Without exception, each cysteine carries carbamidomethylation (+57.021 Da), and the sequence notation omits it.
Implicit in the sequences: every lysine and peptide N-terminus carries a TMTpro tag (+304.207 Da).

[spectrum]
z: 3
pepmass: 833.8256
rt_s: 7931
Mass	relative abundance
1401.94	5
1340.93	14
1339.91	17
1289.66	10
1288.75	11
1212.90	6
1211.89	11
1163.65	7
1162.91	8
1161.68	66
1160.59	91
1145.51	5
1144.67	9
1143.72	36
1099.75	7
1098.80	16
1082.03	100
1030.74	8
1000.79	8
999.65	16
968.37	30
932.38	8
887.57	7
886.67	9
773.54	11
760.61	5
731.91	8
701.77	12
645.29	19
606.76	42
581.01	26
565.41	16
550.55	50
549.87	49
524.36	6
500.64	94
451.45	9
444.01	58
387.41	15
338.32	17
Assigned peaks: 338.32 is y2+ +YR, 451.45 is y3+ +I, 565.41 is y4+ +N, 1160.59 is y9+, 581.01 is y9++, 1288.75 is y10+ +Q, 1401.94 is y11+ +L, 701.77 is y11++, 773.54 is b4+, 387.41 is b4++, 886.67 is b5+ +L, 444.01 is b5++, 999.65 is b6+ +L, 500.64 is b6++, 1098.80 is b7+ +V, 549.87 is b7++, 1211.89 is b8+ +L, 606.76 is b8++, 1339.91 is b9+ +Q, 968.37 is b14++, 1082.03 is b16++ +NI, 1163.65 is b17++ +Y, 645.29 is y10++ or b3+, 1000.79 is b6+ M+1, 1099.75 is b7+ M+1, 1161.68 is y9+ M+1, 1212.90 is b8+ M+1, 1289.66 is y10+ M+1, 1340.93 is b9+ M+1
Potential peptides:
#1 VLQQLLVLQPEQQLNIYR (99%)
PTMs: only the fixed ones; Elemental formula: C108[13C]7H192N28[15N]2O31; Precursor mass error: +0.2 ppm; Share of listed intensity explained: 84%; Cleavages seen: 10 of 17; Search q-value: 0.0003; Protein's organism: Mus musculus; Observed mass: 2498.455 Da

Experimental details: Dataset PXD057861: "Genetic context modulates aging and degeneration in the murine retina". The sample analysed here came from Mus musculus. The sample: material: retina; mixed conditions: nine mouse strains at 4, 12 and 18 months, both sexes, plus pooled carrier channel. The digestion used trypsin. Measured on Orbitrap Eclipse (CID). Fragment tolerance: 0.5 m/z.